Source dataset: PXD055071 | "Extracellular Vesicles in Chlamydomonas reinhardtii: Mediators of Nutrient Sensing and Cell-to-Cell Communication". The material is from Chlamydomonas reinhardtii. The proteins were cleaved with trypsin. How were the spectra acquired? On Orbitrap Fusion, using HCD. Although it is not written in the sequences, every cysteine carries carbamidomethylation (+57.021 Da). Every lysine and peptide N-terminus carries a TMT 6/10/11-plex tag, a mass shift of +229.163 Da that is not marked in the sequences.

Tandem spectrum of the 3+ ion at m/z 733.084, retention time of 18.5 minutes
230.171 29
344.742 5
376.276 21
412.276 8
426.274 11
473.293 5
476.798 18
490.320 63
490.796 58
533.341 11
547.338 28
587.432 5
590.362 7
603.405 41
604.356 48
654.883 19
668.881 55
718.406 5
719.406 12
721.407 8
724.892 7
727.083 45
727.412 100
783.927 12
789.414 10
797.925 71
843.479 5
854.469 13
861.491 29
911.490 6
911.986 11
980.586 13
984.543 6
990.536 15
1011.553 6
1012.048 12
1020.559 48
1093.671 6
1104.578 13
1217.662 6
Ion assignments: 376.276 is y1 +K; 490.320 is y2 +N; 603.405 is y3 +I; 861.491 is y5 +EE; 990.536 is y6 +E; 1104.578 is y7 +N; 1217.662 is y8 +L; 587.432 is b1 +K; 344.742 is b2++ +T; 426.274 is b3++ +Y; 980.586 is b4 +E; 490.796 is b4++; 1093.671 is b5 +L; 547.338 is b5++; 604.356 is b6++ +N; 668.881 is b7++ +E; 797.925 is b9++ +EE; 854.469 is b10++ +I; 911.490 is b11++ +N; 473.293 is y2-NH3; 843.479 is y5-H2O; 724.892 is b8-NH3++; 789.414 is b9-NH3++; 727.083 is parent-H2O+++; 727.412 is parent-NH3+++; 230.171 is tag ion; 911.986 is b11++ iso1
Matches:
* KTYELNEEEINK | 0.99
PTMs: only the fixed ones | Molecular formula: C89[13C]12H164N19[15N]3O31 | Theoretical neutral mass: 2196.2246 Da | Matched intensity: 81% | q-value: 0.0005 | Organism: Chlamydomonas reinhardtii | Precursor neutral mass: 2196.230 Da